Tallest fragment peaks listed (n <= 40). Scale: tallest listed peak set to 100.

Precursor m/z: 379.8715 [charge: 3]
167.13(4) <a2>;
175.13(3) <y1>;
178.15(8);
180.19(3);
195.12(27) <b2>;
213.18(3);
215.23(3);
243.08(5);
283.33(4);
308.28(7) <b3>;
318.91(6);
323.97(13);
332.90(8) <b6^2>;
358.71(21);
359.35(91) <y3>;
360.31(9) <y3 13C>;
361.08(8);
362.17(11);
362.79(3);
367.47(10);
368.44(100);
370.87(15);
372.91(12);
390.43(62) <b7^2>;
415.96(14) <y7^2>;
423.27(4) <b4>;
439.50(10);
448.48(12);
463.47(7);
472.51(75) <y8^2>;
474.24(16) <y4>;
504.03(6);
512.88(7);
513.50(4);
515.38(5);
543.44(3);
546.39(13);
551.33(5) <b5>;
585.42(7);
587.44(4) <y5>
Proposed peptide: GHLDKIDPSR (confident)
PTMs: none | Molecular formula: C48H80N16O16 | Mass error: -1.0 ppm | Intensity explained: 52% | Bond coverage: 7 of 9 | Precursor neutral mass: 1136.593 Da

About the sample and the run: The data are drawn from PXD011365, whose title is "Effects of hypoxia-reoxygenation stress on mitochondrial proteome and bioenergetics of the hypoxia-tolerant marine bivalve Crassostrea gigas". Sample: Magallana gigas. The study asks how hypoxia-reoxygenation stress changes mitochondrial function and the mitochondrial proteome and phosphoproteome of the hypoxia-tolerant Pacific oyster. Gill mitochondria from oysters exposed to normoxia (control), 24 h hypoxia, or hypoxia followed by 1 h reoxygenation were analysed. Total mitochondrial proteome (n=3 per condition) and phosphoprotein-enriched fractions (n=5 per condition) were measured. Conditions of this sample: material: gill mitochondria. Proteins were subjected to digestion with trypsin. Ions fragmented via CID. Fragment tolerance: 0.5 m/z.